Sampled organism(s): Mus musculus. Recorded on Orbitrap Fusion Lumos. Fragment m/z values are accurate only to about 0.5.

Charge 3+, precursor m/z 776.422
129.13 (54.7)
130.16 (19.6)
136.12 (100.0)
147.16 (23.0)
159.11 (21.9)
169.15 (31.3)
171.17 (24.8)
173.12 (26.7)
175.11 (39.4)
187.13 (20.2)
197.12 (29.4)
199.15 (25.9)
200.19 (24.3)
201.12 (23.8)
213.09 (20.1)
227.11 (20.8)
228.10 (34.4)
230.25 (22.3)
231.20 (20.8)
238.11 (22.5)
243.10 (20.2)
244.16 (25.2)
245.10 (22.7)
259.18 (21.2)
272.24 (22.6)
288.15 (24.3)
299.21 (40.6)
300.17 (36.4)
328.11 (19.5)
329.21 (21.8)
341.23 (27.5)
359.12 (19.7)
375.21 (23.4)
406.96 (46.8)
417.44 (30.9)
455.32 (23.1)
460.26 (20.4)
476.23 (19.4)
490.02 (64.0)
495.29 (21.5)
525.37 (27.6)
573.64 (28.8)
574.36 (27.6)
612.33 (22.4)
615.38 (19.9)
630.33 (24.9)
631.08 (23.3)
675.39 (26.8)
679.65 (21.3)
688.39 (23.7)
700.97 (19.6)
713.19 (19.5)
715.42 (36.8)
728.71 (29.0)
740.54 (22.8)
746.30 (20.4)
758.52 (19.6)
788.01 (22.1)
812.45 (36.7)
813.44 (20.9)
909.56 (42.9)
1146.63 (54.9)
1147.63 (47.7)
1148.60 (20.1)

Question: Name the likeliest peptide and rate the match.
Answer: KTVFAGAVPVLPAS(+79.97)PPPKDSLR
Certainty: 99%

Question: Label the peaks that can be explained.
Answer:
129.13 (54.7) n/a
130.16 (19.6) n/a
136.12 (100.0) n/a
147.16 (23.0) n/a
159.11 (21.9) n/a
169.15 (31.3) n/a
171.17 (24.8) n/a
173.12 (26.7) n/a
175.11 (39.4) y1
187.13 (20.2) n/a
197.12 (29.4) n/a
199.15 (25.9) n/a
200.19 (24.3) n/a
201.12 (23.8) n/a
213.09 (20.1) b2-NH3
227.11 (20.8) n/a
228.10 (34.4) n/a
230.25 (22.3) b2
231.20 (20.8) n/a
238.11 (22.5) n/a
243.10 (20.2) n/a
244.16 (25.2) n/a
245.10 (22.7) n/a
259.18 (21.2) n/a
272.24 (22.6) n/a
288.15 (24.3) y2
299.21 (40.6) n/a
300.17 (36.4) n/a
328.11 (19.5) n/a
329.21 (21.8) b3
341.23 (27.5) n/a
359.12 (19.7) n/a
375.21 (23.4) y3
406.96 (46.8) y7²⁺
417.44 (30.9) n/a
455.32 (23.1) y8²⁺
460.26 (20.4) n/a
476.23 (19.4) b4
490.02 (64.0) n/a
495.29 (21.5) n/a
525.37 (27.6) y10-H3PO4²⁺
573.64 (28.8) n/a
574.36 (27.6) n/a
612.33 (22.4) n/a
615.38 (19.9) n/a
630.33 (24.9) y12-H3PO4²⁺
631.08 (23.3) n/a
675.39 (26.8) b7
679.65 (21.3) n/a
688.39 (23.7) n/a
700.97 (19.6) n/a
713.19 (19.5) n/a
715.42 (36.8) y6
728.71 (29.0) n/a
740.54 (22.8) n/a
746.30 (20.4) n/a
758.52 (19.6) b15²⁺
788.01 (22.1) n/a
812.45 (36.7) y7
813.44 (20.9) y7+i
909.56 (42.9) y8
1146.63 (54.9) y11-H3PO4
1147.63 (47.7) n/a
1148.60 (20.1) n/a

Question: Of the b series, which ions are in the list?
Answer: b2, b3, b4, b7 and b15.

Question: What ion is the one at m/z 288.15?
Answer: What appears at m/z 288.15 is y2, namely the last 2 residues (LR), charge 1+.

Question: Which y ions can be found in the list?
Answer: y1, y2, y3, y6, y7 and y8.

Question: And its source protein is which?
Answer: Epidermal growth factor receptor substrate 15-like 1 (Eps15l1, Q60902), residues 216 to 237.